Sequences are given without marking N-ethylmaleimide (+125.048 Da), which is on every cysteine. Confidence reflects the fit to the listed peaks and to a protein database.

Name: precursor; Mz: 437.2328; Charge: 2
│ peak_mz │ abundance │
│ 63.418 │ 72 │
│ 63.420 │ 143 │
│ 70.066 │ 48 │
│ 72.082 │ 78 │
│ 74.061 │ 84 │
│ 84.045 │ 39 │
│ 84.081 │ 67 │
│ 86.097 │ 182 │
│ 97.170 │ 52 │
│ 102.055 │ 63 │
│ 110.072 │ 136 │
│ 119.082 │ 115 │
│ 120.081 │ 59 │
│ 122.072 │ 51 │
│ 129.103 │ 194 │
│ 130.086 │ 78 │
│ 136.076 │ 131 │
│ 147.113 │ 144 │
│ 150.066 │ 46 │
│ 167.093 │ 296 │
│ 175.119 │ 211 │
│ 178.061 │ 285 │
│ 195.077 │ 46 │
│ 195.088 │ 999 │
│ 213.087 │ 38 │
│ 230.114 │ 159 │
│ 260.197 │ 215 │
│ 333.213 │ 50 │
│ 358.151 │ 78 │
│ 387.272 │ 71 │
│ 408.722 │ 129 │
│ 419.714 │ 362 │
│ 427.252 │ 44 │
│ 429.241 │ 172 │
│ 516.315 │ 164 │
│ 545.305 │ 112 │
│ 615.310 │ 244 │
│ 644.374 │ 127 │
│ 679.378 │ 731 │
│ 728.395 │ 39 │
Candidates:
1. GHYEVLR (confidence 99%)
Chemical formula: C39H60N12O11
Mass error: +0.7 ppm
Bonds covered: 5 of 6
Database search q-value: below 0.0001
From protein: C11.1, isoform A (c11.1, Q9W350)
Species: Drosophila melanogaster
Observed mass: 872.451 Da
Ions assigned: 195.088 [b2], 679.378 [y5], 167.093 [a2], 175.119 [y1], 86.097 [immonium L/I], 516.315 [y4], 110.072 [immonium H], 136.076 [immonium Y], 408.722 [y6²⁺], 358.151 [b3], 72.082 [immonium V], 387.272 [y3], 102.055 [immonium E], 84.045 [immonium E-H2O]

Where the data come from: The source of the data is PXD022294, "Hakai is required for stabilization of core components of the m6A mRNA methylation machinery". The sample was taken from Drosophila melanogaster. The sample: strain: S2R+; material: cells; genotype: control knockdown (lacZ dsRNA). Peptides were produced with trypsin as the protease. Instrument: Q Exactive Plus; fragmentation: HCD.